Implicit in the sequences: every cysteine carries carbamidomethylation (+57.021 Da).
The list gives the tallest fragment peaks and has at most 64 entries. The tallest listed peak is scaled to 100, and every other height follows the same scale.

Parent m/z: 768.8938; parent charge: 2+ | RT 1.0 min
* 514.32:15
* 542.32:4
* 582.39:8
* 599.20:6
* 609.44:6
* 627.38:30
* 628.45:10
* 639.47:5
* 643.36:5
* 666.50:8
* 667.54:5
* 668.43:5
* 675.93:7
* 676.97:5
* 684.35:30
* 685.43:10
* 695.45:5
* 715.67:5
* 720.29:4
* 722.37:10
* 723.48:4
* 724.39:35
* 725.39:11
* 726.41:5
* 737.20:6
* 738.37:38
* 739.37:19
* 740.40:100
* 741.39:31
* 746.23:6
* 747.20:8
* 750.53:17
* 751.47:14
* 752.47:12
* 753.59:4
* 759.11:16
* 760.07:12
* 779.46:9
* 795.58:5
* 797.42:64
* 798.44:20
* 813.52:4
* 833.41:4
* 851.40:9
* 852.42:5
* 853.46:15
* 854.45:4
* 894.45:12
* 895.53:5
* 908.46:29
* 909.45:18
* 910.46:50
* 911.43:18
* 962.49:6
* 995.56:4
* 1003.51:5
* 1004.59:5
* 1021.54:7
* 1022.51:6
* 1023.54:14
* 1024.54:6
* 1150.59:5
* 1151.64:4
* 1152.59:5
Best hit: none found
Measured neutral mass: 1535.773 Da

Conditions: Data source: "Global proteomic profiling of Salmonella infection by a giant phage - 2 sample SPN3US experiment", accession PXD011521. Protein digestion was performed with trypsin. Spectra from LTQ Orbitrap Velos. Expect fragment mass errors of up to 0.5 m/z.